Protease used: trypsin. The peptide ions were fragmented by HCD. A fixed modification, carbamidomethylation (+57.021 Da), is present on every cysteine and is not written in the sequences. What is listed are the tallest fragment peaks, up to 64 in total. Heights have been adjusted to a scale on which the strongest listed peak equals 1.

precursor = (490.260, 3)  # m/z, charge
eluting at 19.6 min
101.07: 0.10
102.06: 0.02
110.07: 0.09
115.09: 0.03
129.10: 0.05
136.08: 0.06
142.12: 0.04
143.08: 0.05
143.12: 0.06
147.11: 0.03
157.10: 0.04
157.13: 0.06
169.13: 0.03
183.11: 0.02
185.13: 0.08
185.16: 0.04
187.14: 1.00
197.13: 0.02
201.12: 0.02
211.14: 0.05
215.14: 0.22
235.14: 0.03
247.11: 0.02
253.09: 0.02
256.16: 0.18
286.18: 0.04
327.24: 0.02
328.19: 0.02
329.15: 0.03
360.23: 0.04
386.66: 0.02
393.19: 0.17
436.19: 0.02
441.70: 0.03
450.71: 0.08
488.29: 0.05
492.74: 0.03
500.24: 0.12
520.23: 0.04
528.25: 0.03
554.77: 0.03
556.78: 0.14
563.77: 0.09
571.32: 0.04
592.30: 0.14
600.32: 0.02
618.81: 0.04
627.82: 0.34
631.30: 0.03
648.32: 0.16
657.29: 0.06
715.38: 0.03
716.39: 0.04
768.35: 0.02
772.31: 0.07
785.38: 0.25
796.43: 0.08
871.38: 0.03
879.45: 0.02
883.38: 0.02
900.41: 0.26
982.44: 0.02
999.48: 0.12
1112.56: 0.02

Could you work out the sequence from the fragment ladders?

Neutral mass 1467.758 Da (precursor m/z 490.260, 3+).

y ions read from the C-terminal end; the starting point is water plus a proton (19.018):
y1 147.11: +128.09 = K
y3 360.23: +213.12 = a gap that could be G + R, or N + V
y4 488.29: +128.06 = Q
y5 648.32: +160.03 = C(+57.02)
y6 785.38: +137.06 = H
y7 900.41: +115.03 = D
y8 999.48: +99.07 = V
y9 1112.56: +113.08 = L/I
The gap from the last y ion to the whole peptide (MH+) is 356.21, which corresponds to a gap that this step does not resolve

b fragments, read from the N-terminus, starting with one proton (1.007):
b2 215.14: +214.13 = a gap that could be L/I + T
b3 286.18: +71.04 = A

From b 286.18, y 1112.56 and the neutral mass: 71.03 = A

Together the steps give {214.13}AALVDHCQ{213.12}K, with each open stretch written as its mass. L is written for L/I.

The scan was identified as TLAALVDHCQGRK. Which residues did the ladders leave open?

214.13 Da is TL, whose residues add up to 214.132.
213.12 Da is GR, whose residues add up to 213.123.
The whole peptide comes to 1467.762 Da, against 1467.758 measured.

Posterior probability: 0.99
Fragment annotation:
- y1, 147.11
- y3, 360.23
- y4, 488.29
- y5, 648.32
- y6, 785.38
- y6++, 393.19
- y7, 900.41
- y7++, 450.71
- y8, 999.48
- y8++, 500.24
- y9, 1112.56
- y9++, 556.78
- y10++, 592.30
- y11++, 627.82
- b2, 215.14
- b3, 286.18
- y1-H2O, 129.10
- y5-NH3, 631.30
- y6-NH3, 768.35
- y7-NH3, 883.38
- y7-H2O++, 441.70
- y8-NH3, 982.44
- y11-H2O++, 618.81
- b2-H2O, 197.13
- a2, 187.14
- int. AA-CO, 115.09
- int. AA, 143.08
- int. LA-CO, 157.13
- int. LA, 185.13
- int. DH, 253.09
- int. LAA, 256.16
- int. LVD, 328.19
- imm(Q), 101.07
- imm(H), 110.07